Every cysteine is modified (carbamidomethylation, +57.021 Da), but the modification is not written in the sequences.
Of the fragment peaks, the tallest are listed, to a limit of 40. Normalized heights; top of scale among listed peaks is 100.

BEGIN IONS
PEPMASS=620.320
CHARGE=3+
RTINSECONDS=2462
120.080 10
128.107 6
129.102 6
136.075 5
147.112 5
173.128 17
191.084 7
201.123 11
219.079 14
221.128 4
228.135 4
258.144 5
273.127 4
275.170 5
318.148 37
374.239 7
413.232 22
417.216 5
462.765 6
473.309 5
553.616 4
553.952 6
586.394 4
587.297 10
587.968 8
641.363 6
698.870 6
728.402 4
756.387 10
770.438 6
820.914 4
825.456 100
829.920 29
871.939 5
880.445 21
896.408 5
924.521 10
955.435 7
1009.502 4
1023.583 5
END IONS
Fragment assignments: 147.112 [y_1 +K] | 275.170 [y_2 +Q] | 374.239 [y_3 +V] | 473.309 [y_4 +V] | 586.394 [y_5 +I] | 641.363 [y_11++] | 698.870 [y_12++ +D] | 756.387 [y_13++ +D] | 829.920 [y_14++ +F] | 553.616 [y_14+++] | 880.445 [y_15++ +T] | 587.297 [y_15+++] | 201.123 [b_2 +VT] | 129.102 [y_1-H2O] | 258.144 [y_2-NH3] | 820.914 [y_14-H2O++] | 871.939 [y_15-NH3++] | 173.128 [a_2] | 120.080 [immonium F] | 553.952 [y_14+++ M+1]
Potential peptides:
1) VTFDDHDTVDKIVVQK (prob. 99%)
Modifications: none; Molecular formula: C82H131N21O28; Monoisotopic mass: 1857.9472 Da; Intensity explained: 40%; Bonds covered: 10 of 15; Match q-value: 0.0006; Protein match: Heterogeneous nuclear ribonucleoprotein A3 (HNRNPA3, P51991)

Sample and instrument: Sample species: Homo sapiens. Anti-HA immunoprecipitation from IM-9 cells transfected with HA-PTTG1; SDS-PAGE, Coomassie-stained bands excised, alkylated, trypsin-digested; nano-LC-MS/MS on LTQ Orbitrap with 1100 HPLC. Sample details: strain: IM-9; material: cells; genotype: overexpression of HA-PTTG1; treatment: anti-HA immunoprecipitation (bait HA-PTTG1); extract: anti-HA agarose immunoprecipitate, SDS-PAGE gel bands. Protease: trypsin. Acquisition: HCD on LTQ Orbitrap.